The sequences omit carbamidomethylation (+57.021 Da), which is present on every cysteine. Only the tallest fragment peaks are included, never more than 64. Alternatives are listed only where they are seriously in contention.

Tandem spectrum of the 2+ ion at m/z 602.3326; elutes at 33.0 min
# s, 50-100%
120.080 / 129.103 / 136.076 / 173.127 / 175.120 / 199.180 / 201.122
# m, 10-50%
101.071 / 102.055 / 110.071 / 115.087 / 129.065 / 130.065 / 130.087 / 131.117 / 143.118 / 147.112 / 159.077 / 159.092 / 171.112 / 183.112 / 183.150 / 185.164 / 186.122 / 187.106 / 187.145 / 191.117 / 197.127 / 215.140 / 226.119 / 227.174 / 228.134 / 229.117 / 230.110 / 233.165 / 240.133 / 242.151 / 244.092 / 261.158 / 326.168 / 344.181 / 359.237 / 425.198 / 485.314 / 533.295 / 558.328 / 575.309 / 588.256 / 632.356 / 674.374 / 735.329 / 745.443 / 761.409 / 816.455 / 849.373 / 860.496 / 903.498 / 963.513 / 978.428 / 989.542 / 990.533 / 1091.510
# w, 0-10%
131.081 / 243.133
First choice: LTEVSVADLTR (very high)
Mods: none
Monoisotopic mass: 1202.6507 Da
Mass error: -0.0 ppm
Bond coverage: 6 of 10
Precursor neutral mass: 1202.651 Da
Peak annotations:
175.12 → y1
761.41 → y7
197.13 → b2-H2O
187.15 → a2
102.06 → imm. E
215.14 → b2
326.17 → b3-H2O
575.31 → y5
989.54 → y9
860.50 → y8
344.18 → b3
674.37 → y6

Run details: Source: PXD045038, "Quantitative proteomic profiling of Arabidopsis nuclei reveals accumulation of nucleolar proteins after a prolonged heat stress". Taxonomy: Arabidopsis thaliana. Percoll-gradient nuclei isolation from seedlings; nuclear proteins stacked in SDS-PAGE gel, in-gel trypsin digestion; nanoAcquity nanoLC coupled to Q Exactive Plus, data-dependent acquisition, label-free XIC quantification (Proline). Experimental condition: strain: Col-0; material: seedling nuclei; time: 15-day-old seedlings; medium: MS medium with 1% sucrose; extract: nuclear protein extract. Cleaved with trypsin. Mass spectrometer used: Q Exactive Plus.